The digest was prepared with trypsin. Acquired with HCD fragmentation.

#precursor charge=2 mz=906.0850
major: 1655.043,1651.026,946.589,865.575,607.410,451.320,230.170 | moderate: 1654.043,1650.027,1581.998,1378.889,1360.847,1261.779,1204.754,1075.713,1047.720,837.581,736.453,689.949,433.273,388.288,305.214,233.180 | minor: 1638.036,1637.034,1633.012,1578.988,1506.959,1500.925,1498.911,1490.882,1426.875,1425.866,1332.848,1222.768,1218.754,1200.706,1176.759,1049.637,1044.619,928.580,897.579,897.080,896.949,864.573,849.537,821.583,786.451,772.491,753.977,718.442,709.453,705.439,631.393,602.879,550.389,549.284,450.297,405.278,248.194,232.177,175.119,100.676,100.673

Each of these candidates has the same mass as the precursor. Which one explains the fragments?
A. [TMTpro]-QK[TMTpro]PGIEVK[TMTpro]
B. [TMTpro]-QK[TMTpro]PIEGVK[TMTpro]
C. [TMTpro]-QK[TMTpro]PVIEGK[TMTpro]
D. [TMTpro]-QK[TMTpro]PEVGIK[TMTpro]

[TMTpro]-QK[TMTpro]PIEGVK[TMTpro] (B). Matched b and y ions: 11 for A, 16 for B, 8 for C and 8 for D.

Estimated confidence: 99%
Interpreted peaks: 305.214 (tag ion) | 405.278 (a1) | 433.273 (b1) | 451.320 (y1) | 550.389 (y2) | 602.879 (b5^2) | 607.410 (y3) | 631.393 (b6^2) | 689.949 (y7^2) | 718.442 (y4-18) | 736.453 (y4) | 772.491 (int K[TMTpro]PIE) | 837.581 (a2) | 849.537 (y5) | 865.575 (b2) | 897.080 (p-18^2) | 897.579 (p-18^2 isotope) | 928.580 (y6-18) | 946.589 (y6) | 1047.720 (a4) | 1075.713 (b4) | 1176.759 (a5) | 1204.754 (b5) | 1261.779 (b6) | 1332.848 (a7) | 1360.847 (b7) | 1378.889 (y7)